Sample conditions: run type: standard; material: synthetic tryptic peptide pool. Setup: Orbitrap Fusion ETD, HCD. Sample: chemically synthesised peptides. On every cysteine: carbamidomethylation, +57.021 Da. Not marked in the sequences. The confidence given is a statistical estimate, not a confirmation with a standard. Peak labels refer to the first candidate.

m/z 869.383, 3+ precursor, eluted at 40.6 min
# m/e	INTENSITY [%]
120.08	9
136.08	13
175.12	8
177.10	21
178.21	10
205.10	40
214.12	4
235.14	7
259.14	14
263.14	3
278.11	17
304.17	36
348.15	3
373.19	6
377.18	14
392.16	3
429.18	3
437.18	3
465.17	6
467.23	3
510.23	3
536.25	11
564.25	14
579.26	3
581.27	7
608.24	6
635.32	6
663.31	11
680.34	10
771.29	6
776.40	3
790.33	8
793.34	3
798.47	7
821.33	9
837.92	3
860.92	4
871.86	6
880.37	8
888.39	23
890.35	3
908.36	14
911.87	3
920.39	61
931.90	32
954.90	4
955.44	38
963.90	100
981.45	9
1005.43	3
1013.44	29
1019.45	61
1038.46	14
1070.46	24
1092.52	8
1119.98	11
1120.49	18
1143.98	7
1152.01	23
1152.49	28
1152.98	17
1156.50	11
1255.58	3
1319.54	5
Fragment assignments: y1 +R (175.12), y9 (1019.45), y9^2 (510.23), y10 +H (1156.50), y13^2 +MEY (790.33), y14^2 +Y (871.86), y15^2 +P (920.39), y16^2 +S (963.90), y17^2 +V (1013.44), y18^2 +N (1070.46), b2 +GF (205.10), b3 +V (304.17), b4 +Y (467.23), b5 +N (581.27), b6 +V (680.34), y9-CH4SO (955.44), y10-CH4SO (1092.52), y11-CH4SO (1255.58), y15-CH4SO^2 (888.39), y15-NH3^2 (911.87), y16-CH4SO^2 (931.90), y16-H2O^2 (954.90), y17-CH4SO^2 (981.45), y18-CH4SO^2 (1038.46), b5-NH3 (564.25), b6-NH3 (663.31), a2 (177.10), internal NV (214.12), internal VY-CO (235.14), internal VY (263.14), internal YN (278.11), internal SPY (348.15), internal VYN (377.18), internal PYM (392.16), internal PYMEYH (821.33), imm. F (120.08), imm. Y (136.08)
Peptide call: GFVYNVSPYMEYHPGGEDELM(+15.99)R [95%]
Theoretical neutral mass: 2605.1254 Da | Intensity explained: 74% | Bonds covered: 11 of 21 | Measured neutral mass: 2605.127 Da